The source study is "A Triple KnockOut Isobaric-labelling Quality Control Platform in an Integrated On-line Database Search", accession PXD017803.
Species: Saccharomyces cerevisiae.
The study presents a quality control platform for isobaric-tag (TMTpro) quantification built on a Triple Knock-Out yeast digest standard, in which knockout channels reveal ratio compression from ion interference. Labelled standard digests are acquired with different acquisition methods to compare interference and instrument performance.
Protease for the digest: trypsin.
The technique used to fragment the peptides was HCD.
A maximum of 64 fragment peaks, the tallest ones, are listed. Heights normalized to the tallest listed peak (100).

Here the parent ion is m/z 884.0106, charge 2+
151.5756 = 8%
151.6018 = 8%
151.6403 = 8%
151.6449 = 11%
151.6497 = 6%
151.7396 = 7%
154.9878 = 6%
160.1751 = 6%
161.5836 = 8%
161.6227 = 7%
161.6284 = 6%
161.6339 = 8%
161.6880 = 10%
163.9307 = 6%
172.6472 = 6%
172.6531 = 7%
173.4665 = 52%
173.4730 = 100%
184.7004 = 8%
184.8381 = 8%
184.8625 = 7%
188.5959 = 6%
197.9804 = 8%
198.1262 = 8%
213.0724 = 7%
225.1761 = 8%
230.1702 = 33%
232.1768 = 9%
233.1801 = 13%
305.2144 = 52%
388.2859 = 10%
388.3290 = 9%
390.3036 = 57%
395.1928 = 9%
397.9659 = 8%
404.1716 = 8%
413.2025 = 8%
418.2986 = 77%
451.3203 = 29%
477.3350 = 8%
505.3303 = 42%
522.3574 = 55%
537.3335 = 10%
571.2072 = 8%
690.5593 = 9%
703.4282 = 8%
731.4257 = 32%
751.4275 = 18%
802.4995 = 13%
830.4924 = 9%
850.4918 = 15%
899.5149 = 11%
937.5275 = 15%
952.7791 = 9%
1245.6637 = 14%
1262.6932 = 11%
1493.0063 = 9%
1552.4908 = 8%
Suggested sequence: (itraq8)-ISPEVSVNDAK(itraq8) [near certain, 99%]
Formula: C63[13C]14H131N19[15N]2O25; Error: +1.8 ppm; Intensity explained: 50%; Protein's organism: Saccharomyces cerevisiae; Neutral mass: 1766.007 Da
Peak annotations:
b(1) 418.30
a(1) 390.30
y(2) 522.36
whole tag 305.21
b(2) 505.33
b(4) 731.43
y(1) 451.32
y(4) 751.43
y(6) 937.53
y(5) 850.49
b(9) 1245.66
a(5) 802.50
y(9) 1262.69
b(6)-H2O 899.51
b(5) 830.49
int SPEV 413.20
a(4) 703.43
a(2) 477.34